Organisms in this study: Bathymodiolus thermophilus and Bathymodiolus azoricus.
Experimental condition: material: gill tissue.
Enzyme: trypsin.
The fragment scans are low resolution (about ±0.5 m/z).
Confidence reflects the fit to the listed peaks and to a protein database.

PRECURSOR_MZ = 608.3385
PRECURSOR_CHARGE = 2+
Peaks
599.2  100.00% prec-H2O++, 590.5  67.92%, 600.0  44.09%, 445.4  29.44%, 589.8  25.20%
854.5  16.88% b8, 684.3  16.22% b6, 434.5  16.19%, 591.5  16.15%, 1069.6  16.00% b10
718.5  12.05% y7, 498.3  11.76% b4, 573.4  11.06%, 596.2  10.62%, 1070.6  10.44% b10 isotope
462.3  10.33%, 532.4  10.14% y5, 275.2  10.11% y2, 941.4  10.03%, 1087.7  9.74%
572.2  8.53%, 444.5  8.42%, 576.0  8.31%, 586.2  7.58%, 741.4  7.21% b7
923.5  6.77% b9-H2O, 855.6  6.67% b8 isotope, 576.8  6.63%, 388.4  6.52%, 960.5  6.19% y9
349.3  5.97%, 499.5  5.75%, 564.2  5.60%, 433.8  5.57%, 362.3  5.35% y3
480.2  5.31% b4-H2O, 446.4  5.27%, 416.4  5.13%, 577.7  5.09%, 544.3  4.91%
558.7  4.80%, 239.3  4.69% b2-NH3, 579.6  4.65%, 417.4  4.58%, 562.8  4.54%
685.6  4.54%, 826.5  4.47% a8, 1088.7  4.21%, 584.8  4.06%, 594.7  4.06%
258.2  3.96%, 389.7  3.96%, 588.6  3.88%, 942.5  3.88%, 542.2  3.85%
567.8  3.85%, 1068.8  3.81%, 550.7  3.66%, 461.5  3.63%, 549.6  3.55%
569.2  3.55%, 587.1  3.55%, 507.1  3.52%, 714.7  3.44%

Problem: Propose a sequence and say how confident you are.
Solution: VRLEGEGLSQK, 99%